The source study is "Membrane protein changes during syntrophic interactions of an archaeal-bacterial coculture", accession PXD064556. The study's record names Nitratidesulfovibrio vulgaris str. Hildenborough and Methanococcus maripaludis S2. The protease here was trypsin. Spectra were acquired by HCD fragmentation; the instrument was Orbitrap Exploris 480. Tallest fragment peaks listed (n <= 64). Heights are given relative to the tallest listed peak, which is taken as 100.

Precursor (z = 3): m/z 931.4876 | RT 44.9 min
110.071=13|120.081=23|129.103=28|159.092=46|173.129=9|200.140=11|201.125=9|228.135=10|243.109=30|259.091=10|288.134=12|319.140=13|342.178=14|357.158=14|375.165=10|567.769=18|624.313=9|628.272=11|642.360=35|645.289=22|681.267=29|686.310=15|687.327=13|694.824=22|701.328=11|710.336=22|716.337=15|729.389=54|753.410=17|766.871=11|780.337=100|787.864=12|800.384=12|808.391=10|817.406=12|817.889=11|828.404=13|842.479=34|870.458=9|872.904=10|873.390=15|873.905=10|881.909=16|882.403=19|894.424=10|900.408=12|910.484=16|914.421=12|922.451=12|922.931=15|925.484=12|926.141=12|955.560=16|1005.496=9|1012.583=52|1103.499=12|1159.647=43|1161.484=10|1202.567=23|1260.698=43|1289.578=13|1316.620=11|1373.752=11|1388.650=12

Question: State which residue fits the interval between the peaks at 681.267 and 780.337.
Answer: Observed difference: 99.070. Matching residue: valine (V). Residue mass: 99.068.

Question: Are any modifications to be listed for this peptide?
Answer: Yes, this peptide has oxidation on M1.

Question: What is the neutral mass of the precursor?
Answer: That works out to 2791.441 Da: (m/z − 1.00728) × 3.

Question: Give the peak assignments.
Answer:
642.36  y5
729.39  y6
842.48  y7
955.56  y8
1012.58  y9
1159.65  y10
1260.70  y11
681.27  b5
780.34  b6
1005.50  b8
567.77  b9(2+)
624.31  b10(2+)
710.34  b12(2+)
766.87  b13(2+)
817.41  b14(2+)
716.34  b6-CH4SO
701.33  b12-H2O(2+)
808.39  b14-H2O(2+)
925.48  p-H2O(3+)
173.13  int LS-CO
201.13  int LS
120.08  F immonium

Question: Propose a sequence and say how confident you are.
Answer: M(ox)DRFDVPKEIGDITFGLLSPEQIR
Confidence: very strong, 99%
Alternatives: none found

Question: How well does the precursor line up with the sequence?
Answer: Calculation gives m/z 931.4811, hence an error of +7.0 ppm.

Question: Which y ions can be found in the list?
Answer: y5, y6, y7, y8, y9, y10 and y11.

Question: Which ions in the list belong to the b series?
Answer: b5, b6, b8, b9, b10, b12, b13 and b14.

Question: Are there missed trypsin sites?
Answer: Count: 2. Location: after R3 and K8.